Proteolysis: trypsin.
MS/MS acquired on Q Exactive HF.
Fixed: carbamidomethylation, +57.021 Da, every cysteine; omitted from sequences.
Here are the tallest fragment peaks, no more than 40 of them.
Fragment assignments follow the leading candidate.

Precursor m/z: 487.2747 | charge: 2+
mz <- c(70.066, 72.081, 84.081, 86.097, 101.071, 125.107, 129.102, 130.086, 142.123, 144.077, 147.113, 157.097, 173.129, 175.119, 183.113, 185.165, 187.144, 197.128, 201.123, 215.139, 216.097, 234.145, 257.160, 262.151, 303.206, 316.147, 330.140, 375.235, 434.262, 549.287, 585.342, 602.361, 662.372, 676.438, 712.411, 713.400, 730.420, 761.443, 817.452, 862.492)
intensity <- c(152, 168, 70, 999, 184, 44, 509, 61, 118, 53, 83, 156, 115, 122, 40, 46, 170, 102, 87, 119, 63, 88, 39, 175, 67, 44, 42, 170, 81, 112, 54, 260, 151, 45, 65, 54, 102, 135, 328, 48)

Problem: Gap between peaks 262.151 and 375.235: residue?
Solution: Gap 113.084: leucine or isoleucine (L/I), residue mass 113.084.

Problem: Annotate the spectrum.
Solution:
86.097 imm(L/I)
101.071 imm(Q)
129.102 a1+
157.097 b1+
173.129 IS-CO internal
175.119 y1+
183.113 IS-H2O internal
201.123 IS internal
216.097 SQ internal
262.151 y2+
330.140 SQN internal
375.235 y3+
602.361 y5+
713.400 y6-NH3+
730.420 y6+
817.452 y7+

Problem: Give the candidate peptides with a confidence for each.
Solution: [+43.0058]-LSQNLISR, high, 90%

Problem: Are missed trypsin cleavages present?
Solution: It has none.

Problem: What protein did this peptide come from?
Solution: Prolargin (Prelp, Q9JK53), residues 174 to 181.